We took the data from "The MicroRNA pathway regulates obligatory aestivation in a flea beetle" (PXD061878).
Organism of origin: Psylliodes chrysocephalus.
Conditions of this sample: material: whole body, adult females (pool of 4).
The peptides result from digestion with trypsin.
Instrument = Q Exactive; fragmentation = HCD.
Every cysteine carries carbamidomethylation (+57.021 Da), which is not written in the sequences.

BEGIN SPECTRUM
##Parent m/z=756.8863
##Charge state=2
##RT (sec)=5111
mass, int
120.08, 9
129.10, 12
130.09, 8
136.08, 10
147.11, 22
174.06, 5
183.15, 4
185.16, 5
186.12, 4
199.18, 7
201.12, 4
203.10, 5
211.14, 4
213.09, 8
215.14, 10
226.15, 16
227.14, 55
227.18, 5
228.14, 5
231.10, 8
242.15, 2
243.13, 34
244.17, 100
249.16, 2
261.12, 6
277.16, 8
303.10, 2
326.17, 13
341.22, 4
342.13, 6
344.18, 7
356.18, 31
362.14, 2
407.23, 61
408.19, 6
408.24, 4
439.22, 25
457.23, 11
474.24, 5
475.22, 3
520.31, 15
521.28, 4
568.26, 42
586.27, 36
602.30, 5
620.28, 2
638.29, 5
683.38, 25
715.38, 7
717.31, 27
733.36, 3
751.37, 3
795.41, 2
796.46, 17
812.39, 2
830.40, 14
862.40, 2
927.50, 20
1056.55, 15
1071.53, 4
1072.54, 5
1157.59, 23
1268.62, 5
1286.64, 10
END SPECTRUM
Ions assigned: y1 +K at 147.11; y2 +P at 244.17; y3 +Y at 407.23; y4 +L at 520.31; y5 +Y at 683.38; y6 +L at 796.46; y7 +M at 927.50; y8 +E at 1056.55; y9 +T at 1157.59; y10 +E at 1286.64; b2 +[+42.0106]-AL at 227.14; b3 +E at 356.18; b4 +T at 457.23; b5 +E at 586.27; b6 +M at 717.31; b7 +L at 830.40; y1-H2O at 129.10; y1-NH3 at 130.09; y2-H2O at 226.15; y10-H2O at 1268.62; b4-H2O at 439.22; b5-H2O at 568.26; b7-H2O at 812.39; ET-CO internal at 203.10; ET-H2O internal at 213.09; LE-CO internal at 215.14; ET internal at 231.10; LE internal at 243.13; LY-CO internal at 249.16; YP internal at 261.12; LY internal at 277.16; LET-H2O internal at 326.17; LET internal at 344.18; TEM internal at 362.14; TEML internal at 475.22; MLYL internal at 521.28; imm. Y at 136.08
Interpretation: [+42.0106]-ALETEMLYLYPK, high, 99%
Elemental formula: C71H109N13O21S
Intensity explained: 85%
Bonds covered: 10 of 11
Observed mass: 1511.758 Da
Order not fixed by the main ion series: A1-L2